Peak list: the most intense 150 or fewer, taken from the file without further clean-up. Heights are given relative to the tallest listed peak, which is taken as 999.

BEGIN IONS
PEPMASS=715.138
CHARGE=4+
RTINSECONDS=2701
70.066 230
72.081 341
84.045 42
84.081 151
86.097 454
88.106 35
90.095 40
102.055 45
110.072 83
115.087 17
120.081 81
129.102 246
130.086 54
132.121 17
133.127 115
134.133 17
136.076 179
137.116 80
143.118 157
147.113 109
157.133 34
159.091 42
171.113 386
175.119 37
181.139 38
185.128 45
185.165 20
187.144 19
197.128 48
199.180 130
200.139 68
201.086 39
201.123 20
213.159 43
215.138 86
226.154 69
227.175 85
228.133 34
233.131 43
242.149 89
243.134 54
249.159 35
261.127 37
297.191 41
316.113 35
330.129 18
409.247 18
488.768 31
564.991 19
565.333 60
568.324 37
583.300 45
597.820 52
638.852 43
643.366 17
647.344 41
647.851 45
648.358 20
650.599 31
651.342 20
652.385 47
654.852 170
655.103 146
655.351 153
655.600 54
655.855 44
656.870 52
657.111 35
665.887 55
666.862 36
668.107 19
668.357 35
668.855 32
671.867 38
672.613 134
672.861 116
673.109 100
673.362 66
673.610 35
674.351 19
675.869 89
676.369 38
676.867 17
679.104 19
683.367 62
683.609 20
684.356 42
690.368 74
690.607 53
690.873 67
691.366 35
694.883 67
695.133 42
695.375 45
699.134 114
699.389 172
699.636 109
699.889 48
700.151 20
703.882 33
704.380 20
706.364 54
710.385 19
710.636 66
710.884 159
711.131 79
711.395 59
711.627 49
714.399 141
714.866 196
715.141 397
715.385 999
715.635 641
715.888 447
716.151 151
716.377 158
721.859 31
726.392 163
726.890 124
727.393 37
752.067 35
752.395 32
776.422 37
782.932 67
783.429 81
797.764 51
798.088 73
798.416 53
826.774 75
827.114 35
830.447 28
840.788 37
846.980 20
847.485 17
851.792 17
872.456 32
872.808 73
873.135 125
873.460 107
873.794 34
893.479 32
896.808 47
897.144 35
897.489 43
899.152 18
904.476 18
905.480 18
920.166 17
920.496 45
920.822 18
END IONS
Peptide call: VAAPKHWM(+15.99)LDKLTGVFAPRPSTGPHK (strong, 90%)
Molecular formula: C131H205N37O33S
Intensity explained: 53%
Neutral mass: 2856.523 Da
Interpreted peaks:
  86.10 imm(L/I)
  715.14 prec++++
  171.11 b2
  72.08 imm(V)
  129.10 y1-H2O
  70.07 imm(P)
  699.39 prec-CH4SO++++ M+1
  654.85 y23++++
  726.39 y14++
  710.88 prec-NH3++++
  143.12 a2
  655.35 y23++++ M+2
  84.08 imm(K-NH3)
  655.10 y23++++ M+1
  672.61 y24++++
  873.14 y23+++ M+1
  726.89 y14++ M+1
  672.86 y24++++ M+1
  699.13 prec-CH4SO++++
  147.11 y1
  699.64 prec-CH4SO++++ M+2
  673.11 y24++++ M+2
  675.87 y13++
  242.15 b3
  215.14 LT internal
  110.07 imm(H)
  783.43 b14++ M+1
  120.08 imm(F)
  711.13 prec-NH3++++ M+1
  690.37 y25++++
  872.81 y23+++
  226.15 PK internal
  782.93 b14++
  694.88 b12-H2O++
  673.36 y24++++ M+3
  710.64 prec-H2O++++
  655.60 y23++++ M+3
  130.09 y1-NH3
  706.36 y7-NH3
  597.82 y11++
  797.76 y21+++
  699.89 prec-CH4SO++++ M+3
  197.13 LT-H2O internal
  920.50 y25+++ M+1
  647.85 b11++ M+1
  583.30 b10++
  695.38 b12-NH3++
  638.85 y12-NH3++
  233.13 M(+15.99)L-CO internal
  159.09 imm(W)
  647.34 b11++
  297.19 APK internal
  676.37 y13++ M+1
  727.39 y14++ M+2
  261.13 M(+15.99)L internal
  666.86 y13-H2O++
  752.07 y20+++
  703.88 b12++
  752.40 y20+++ M+1
  488.77 y9++
  648.36 b11++ M+2
  846.98 y16++
  704.38 b12++ M+1
  564.99 y16+++
  187.14 LT-CO internal
  920.82 y25+++ M+2
  904.48 b25+++
  676.87 y13++ M+2
  847.49 y16++ M+1
  920.17 y25+++

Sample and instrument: Organism of origin: Homo sapiens. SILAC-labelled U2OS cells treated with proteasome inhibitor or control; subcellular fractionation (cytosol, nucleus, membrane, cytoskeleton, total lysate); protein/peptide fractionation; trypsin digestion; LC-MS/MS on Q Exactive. Recorded for this sample: strain: U2OS; material: cells; method: SILAC labelling, Q Exactive. The proteins underwent trypsin digestion. The fragmentation method was HCD.